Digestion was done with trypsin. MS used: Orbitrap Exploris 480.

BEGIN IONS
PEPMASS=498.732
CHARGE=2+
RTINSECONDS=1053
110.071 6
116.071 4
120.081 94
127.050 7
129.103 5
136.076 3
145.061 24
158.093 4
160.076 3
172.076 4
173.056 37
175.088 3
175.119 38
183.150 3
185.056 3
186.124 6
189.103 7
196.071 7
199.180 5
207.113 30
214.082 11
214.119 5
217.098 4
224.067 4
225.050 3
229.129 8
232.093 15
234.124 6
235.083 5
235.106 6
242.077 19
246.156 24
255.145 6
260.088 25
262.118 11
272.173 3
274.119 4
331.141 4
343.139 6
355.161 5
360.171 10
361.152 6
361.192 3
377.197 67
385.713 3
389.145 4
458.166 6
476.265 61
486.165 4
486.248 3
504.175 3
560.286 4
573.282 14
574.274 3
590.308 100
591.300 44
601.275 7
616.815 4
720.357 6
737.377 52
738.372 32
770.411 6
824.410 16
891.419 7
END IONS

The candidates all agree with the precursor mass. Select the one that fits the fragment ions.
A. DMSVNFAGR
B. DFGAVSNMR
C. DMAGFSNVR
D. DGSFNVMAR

The answer is D, DGSFNVMAR.

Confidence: 99%
Identified fragments: 590.308 y5; 120.081 imm. F; 377.197 y3; 476.265 y4; 737.377 y6; 175.119 y1; 173.056 b2; 207.113 SF-CO internal; 260.088 b3; 246.156 y2; 145.061 a2; 242.077 b3-H2O; 824.410 y7; 232.093 a3; 573.282 y5-NH3; 262.118 FN internal; 360.171 y3-NH3; 229.129 y2-NH3; 186.124 NV-CO internal; 234.124 FN-CO internal; 720.357 y6-NH3; 235.106 SF internal; 214.119 NV internal; 158.093 y1-NH3; 389.145 b4-H2O; 217.098 SF-H2O internal; 504.175 b5-NH3